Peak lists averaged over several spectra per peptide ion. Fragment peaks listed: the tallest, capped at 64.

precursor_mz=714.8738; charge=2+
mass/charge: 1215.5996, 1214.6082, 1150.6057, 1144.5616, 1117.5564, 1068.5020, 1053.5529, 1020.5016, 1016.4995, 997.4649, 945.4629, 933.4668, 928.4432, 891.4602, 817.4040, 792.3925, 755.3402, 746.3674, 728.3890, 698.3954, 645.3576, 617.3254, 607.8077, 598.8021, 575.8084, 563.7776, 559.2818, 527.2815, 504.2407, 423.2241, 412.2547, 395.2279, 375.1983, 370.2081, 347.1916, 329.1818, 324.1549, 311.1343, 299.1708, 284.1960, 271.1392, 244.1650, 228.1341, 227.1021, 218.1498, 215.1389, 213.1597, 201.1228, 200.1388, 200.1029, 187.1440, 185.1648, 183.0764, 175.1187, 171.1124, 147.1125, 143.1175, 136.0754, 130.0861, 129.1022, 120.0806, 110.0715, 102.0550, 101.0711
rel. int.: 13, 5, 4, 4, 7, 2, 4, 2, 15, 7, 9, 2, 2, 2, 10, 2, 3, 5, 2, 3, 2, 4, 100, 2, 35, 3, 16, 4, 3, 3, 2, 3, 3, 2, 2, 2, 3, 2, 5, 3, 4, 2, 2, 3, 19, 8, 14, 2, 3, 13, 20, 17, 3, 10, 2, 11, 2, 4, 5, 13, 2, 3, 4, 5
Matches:
  TLPPEVM[+15.9949]ANIEAK: firm
Formula: C62H105N15O21S
Monoisotopic mass: 1427.7330 Da
Matched intensity: 62%
Cleavages seen: 9 of 12
Protein match: Oligopeptide transport system permease protein OppB (oppB, P0AFH2)
Residues: 40-52
Residues whose order the peaks leave open: T1-L2, A8-I10
Ion assignments: y(11)(2+) 607.81; y(11)-CH4SO(2+) 575.81; a(2) 187.14; y(2) 218.15; y(10)(2+) 559.28; y(1)-H2O 129.10; y(1) 147.11; b(2) 215.14; y(10) 1117.56; y(11) 1214.61; int(ANI) 299.17; y(1)-NH3 130.09; y(10)-CH4SO 1053.55; y(10)-CH4SO(2+) 527.28; Imm-E 102.06; y(11)-CH4SO 1150.61; int(PE) 227.10; a(3) 284.20; int(PPEV) 423.22; y(2)-H2O 200.14; int(PPE) 324.15; y(8) 891.46; y(11)-H2O(2+) 598.80; y(7) 792.39; int(NI) 228.13; y(2)-NH3 201.12; y(9) 1020.50; y(7)-CH4SO 728.39; y(3) 347.19; y(6) 645.36; y(3)-H2O 329.18

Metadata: Sample from Escherichia coli. Which fragmentation method? HCD.